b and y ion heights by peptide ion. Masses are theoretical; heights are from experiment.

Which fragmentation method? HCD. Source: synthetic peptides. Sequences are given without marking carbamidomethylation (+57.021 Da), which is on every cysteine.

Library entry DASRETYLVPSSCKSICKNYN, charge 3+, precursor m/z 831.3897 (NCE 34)
133.061	120	y1
187.071	30	b2
296.124	140	y2
330.651	30	b6++
410.167	30	y3
412.183	100	b7++
430.204	40	b4
468.725	80	b8++
513.755	20	y8++
518.259	20	b9++
538.262	90	y4
559.247	40	b5
566.785	10	b10++
593.771	20	y9++
637.287	40	y10++
660.295	200	b6
680.803	20	y11++
698.293	120	y5
729.329	190	y12++
778.863	10	y13++
811.377	40	y6
823.358	769	b7
841.396	50	b15++
897.938	20	b16++
898.409	90	y7
936.442	999	b8
1026.504	40	y8
1035.510	729	b9
1042.001	30	b18++
1099.022	10	b19++
1186.534	20	y9
1219.595	10	b11
1306.627	20	b12
1457.651	30	y12

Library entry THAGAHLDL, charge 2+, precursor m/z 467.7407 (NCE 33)
132.102	90	y1
239.114	999	b2
247.129	210	y2
288.138	669	b6++
310.151	190	b3
344.680	80	b7++
367.172	50	b4
402.193	410	b8++
417.217	250	y8++
438.210	340	b5
497.272	160	y4
575.268	460	b6
625.330	100	y6
696.367	460	y7
803.379	30	b8

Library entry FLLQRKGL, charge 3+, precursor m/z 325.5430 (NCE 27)
132.102	40	y1
189.123	50	y2
261.160	40	b2
301.193	260	y5++
317.218	50	y3
357.735	999	y6++
414.277	420	y7++
473.319	130	y4
601.378	659	y5
714.462	230	y6

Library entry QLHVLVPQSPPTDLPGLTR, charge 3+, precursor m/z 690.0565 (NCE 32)
175.119	40	y1
242.150	20	b2
272.166	30	y5++
276.167	10	y2
345.719	10	b6++
379.209	80	b3
394.245	30	b7++
446.272	20	y4
478.277	90	b4
485.272	160	y9++
533.798	999	y10++
543.325	220	y5
591.361	200	b5
656.409	170	y6
690.430	509	b6
771.436	70	y7
787.482	10	b7
872.484	90	y8
915.541	30	b8
969.536	360	y9
970.552	190	y18++
1002.573	50	b9
1066.589	200	y10
1153.621	80	y11

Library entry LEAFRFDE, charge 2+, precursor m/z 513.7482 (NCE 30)
148.060	40	y1
243.134	320	b2
314.171	30	b3
410.156	10	y3
566.257	50	y4
617.341	20	b5
713.325	160	y5
784.362	999	y6
879.436	20	b7
913.405	320	y7

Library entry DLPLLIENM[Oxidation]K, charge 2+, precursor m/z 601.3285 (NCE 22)
229.118	40	b2
326.171	30	b3
408.191	20	y3
439.255	40	b4
487.273	999	y8++
537.234	50	y4
552.339	40	b5
650.318	80	y5
665.423	20	b6
763.402	60	y6
876.486	20	y7
973.539	80	y8

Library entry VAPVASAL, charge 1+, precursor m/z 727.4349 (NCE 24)
268.166	190	b3
361.208	40	y4
367.234	150	b4
438.271	310	b5
525.303	250	b6
557.329	999	y6
596.340	440	b7
628.366	30	y7

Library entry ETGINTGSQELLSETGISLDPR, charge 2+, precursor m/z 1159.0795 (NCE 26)
175.119	20	y1
272.172	999	y2
288.119	50	b3
387.199	90	y3
401.203	20	b4
500.283	40	y4
515.246	30	b5
587.315	350	y5
616.294	30	b6
700.399	40	y6
757.420	150	y7
858.468	160	y8
888.406	30	b9
958.982	30	y18++
987.511	100	y9
1017.448	40	b10
1044.034	20	y20++
1074.543	430	y10
1130.532	70	b11
1187.627	240	y11
1243.616	70	b12
1300.711	130	y12
1330.649	30	b13
1429.753	80	y13
1459.691	20	b14
1557.812	70	y14
1560.739	10	b15
1644.844	60	y15
1701.865	100	y16
1730.844	40	b17
1802.913	60	y17
1916.956	40	y18

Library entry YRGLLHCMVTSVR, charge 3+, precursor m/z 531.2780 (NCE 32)
175.119	404	y1
274.187	71	y2
361.219	119	y3
370.714	500	b6++
426.707	71	y7++
450.729	809	b7++
462.267	666	y4
490.277	143	b4
495.236	238	y8++
516.249	214	b8++
551.778	119	y9++
561.336	904	y5
565.784	143	b9++
603.361	999	b5
616.307	48	b10++
636.831	71	y11++
659.823	48	b11++
692.376	928	y6
740.420	547	b6
852.407	975	y7
989.466	48	y8